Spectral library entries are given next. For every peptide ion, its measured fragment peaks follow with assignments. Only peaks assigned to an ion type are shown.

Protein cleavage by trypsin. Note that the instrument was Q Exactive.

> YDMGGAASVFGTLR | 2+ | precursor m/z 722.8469
1. 136.076 [100.0] [imm Y]
2. 279.097 [74.6] [b2]
3. 1035.558 [74.6] [y11]
4. 850.478 [62.0] [y8]
5. 779.440 [54.5] [y7]
6. 104.053 [44.1] [imm M]
7. 593.340 [38.7] [y5]
8. 978.538 [33.5] [y10]
9. 175.119 [29.4] [y1]
10. 251.103 [28.6] [a2]
11. 120.081 [27.4] [imm F]
12. 921.516 [23.8] [y9]
13. 1166.598 [20.7] [y12]
14. 692.406 [20.3] [y6]
15. 446.272 [17.4] [y4]
16. 246.091 [13.2] [int MGG]
17. 288.203 [9.1] [y2]
18. 257.123 [8.9] [int GGAA]
19. 317.129 [8.4] [int MGGA]
20. 1281.623 [7.8] [y13]
21. 186.087 [7.3] [int GGA]
22. 189.069 [6.4] [int MG]
23. 219.079 [6.0] [int DM-CO]
24. 361.116 [5.9] [int DMGG]
25. 576.312 [5.8] [y5-NH3]
26. 158.093 [4.7] [y1-NH3]
27. 247.075 [4.5] [int DM]
28. 389.249 [4.2] [y3]
29. 271.176 [4.2] [y2-NH3]
30. 304.097 [3.5] [int DMG]
31. 1018.532 [3.5] [y11-NH3]
Probability correct: 99%

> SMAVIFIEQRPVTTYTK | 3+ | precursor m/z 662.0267
1. 219.080 [100.0] [b2]
2. 191.085 [95.4] [a2]
3. 290.116 [87.2] [b3]
4. 741.899 [53.8] [y12++]
5. 147.113 [53.5] [y1]
6. 798.943 [50.6] [y13++ isotope]
7. 798.441 [43.2] [y13++]
8. 248.160 [35.5] [y2]
9. 883.494 [29.6] [y15++]
10. 233.165 [27.2] [int IF-CO]
11. 668.365 [27.0] [y11++]
12. 143.118 [26.7] [int AV-CO]
13. 649.336 [24.6] [b6]
14. 261.159 [23.3] [int IF]
15. 171.113 [21.5] [int AV]
16. 185.165 [18.6] [int VI-CO]
17. 284.197 [17.8] [int AVI]
18. 389.184 [17.7] [b4]
19. 809.435 [16.6] [y7]
20. 1222.633 [16.2] [y10]
21. 201.124 [16.1] [int VT]
22. 848.473 [14.7] [y14++ isotope]
23. 213.159 [14.7] [int VI]
24. 1482.804 [13.7] [y12]
25. 547.305 [13.6] [y9++]
26. 611.823 [13.5] [y10++]
27. 411.223 [12.7] [y3]
28. 847.972 [12.7] [y14++]
29. 1335.728 [11.1] [y11]
30. 361.191 [10.8] [a4]
31. 512.269 [10.2] [y4]
Probability correct: 99%

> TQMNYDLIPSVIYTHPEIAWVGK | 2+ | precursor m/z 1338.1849
1. 1697.906 [100.0] [y15 isotope]
2. 1696.910 [64.1] [y15]
3. 899.500 [29.7] [y8]
4. 230.114 [24.1] [b2]
5. 1137.601 [11.3] [y10]
6. 638.257 [11.0] [b5]
7. 524.179 [10.2] [int MNYD]
8. 866.368 [8.7] [b7]
9. 753.291 [8.3] [b6]
10. 849.350 [8.0] [b7-NH3]
11. 848.366 [7.7] [b7-H2O]
12. 1679.889 [7.4] [y15-NH3]
13. 361.154 [7.1] [b3]
14. 393.140 [7.0] [int NYD]
15. 1301.675 [7.0] [y11 isotope]
16. 736.264 [6.8] [b6-NH3]
17. 1809.984 [6.6] [y16]
18. 962.435 [6.6] [b8-NH3]
19. 1036.551 [6.5] [y9]
20. 1414.754 [6.3] [y12 isotope]
21. 979.456 [6.3] [b8]
22. 411.222 [6.3] [int PEIA]
23. 1413.744 [6.3] [y12]
24. 1300.671 [6.1] [y11]
25. 489.282 [6.1] [y4]
26. 506.226 [5.9] [int NYDL]
27. 204.134 [5.8] [y2]
28. 475.196 [5.6] [b4]
29. 246.090 [5.5] [int MN]
30. 961.445 [5.1] [b8-H2O]
31. 597.302 [5.0] [int PEIAW]
32. 278.113 [4.8] [int NY]
33. 227.102 [4.7] [int PE]
34. 340.187 [2.7] [int PEI]
35. 1678.889 [2.6] [y15-H2O]
36. 696.371 [2.6] [int PEIAWV]
37. 303.203 [2.5] [y3]
38. 409.156 [2.3] [int MNY]
Probability correct: 99%

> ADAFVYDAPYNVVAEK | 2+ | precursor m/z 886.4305
1. 258.108 [100.0] [b3]
2. 1268.617 [57.8] [y11]
3. 919.489 [49.6] [y8]
4. 377.182 [47.1] [a4]
5. 405.177 [42.4] [b4]
6. 990.526 [38.1] [y9]
7. 375.166 [28.0] [int PYN]
8. 187.071 [26.6] [b2]
9. 474.235 [26.5] [int PYNV]
10. 1105.549 [26.0] [y10]
11. 219.113 [25.9] [int AF]
12. 446.261 [25.8] [y4]
13. 334.140 [25.3] [int DAF]
14. 191.118 [17.4] [int AF-CO]
15. 347.194 [17.2] [y3]
16. 504.245 [15.9] [b5]
17. 433.207 [14.6] [int DAFV]
18. 219.149 [13.1] [int FV-CO]
19. 476.253 [12.9] [a5]
20. 573.302 [12.3] [int PYNVV]
21. 136.076 [12.1] [imm Y]
22. 318.181 [12.0] [int AFV]
23. 171.113 [11.3] [int VA]
24. 129.103 [9.3] [y1-H2O]
25. 350.133 [9.3] [int YDA]
26. 659.370 [9.1] [y6]
27. 545.327 [8.4] [y5]
28. 261.123 [8.2] [int PY]
29. 143.118 [8.1] [int VA-CO]
30. 147.113 [8.0] [y1]
31. 230.114 [7.8] [a3]
32. 233.128 [7.4] [int PY-CO]
33. 247.144 [7.4] [int FV]
34. 276.154 [5.7] [y2]
35. 159.076 [5.6] [a2]
Probability correct: 99%

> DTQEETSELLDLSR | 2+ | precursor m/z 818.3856
1. 1033.554 [100.0] [y9]
2. 932.503 [78.6] [y8]
3. 1162.595 [62.5] [y10]
4. 375.235 [60.2] [y3]
5. 1291.640 [58.4] [y11]
6. 490.261 [45.8] [y4]
7. 199.071 [43.8] [b2-H2O]
8. 327.129 [40.2] [b3-H2O]
9. 603.346 [39.3] [y5]
10. 175.119 [39.1] [y1]
11. 716.433 [37.5] [y6]
12. 845.478 [37.0] [y7]
13. 474.183 [27.5] [b4]
14. 258.107 [27.1] [int QE]
15. 217.082 [26.7] [b2]
16. 262.151 [21.8] [y2]
17. 701.349 [20.5] [y12-H2O++]
18. 240.098 [20.4] [int QE-H2O]
19. 345.141 [18.2] [b3]
20. 189.087 [17.5] [a2]
21. 158.093 [13.5] [y1-NH3]
22. 387.150 [12.8] [int QEE]
23. 230.113 [12.1] [int TQ]
Probability correct: 99%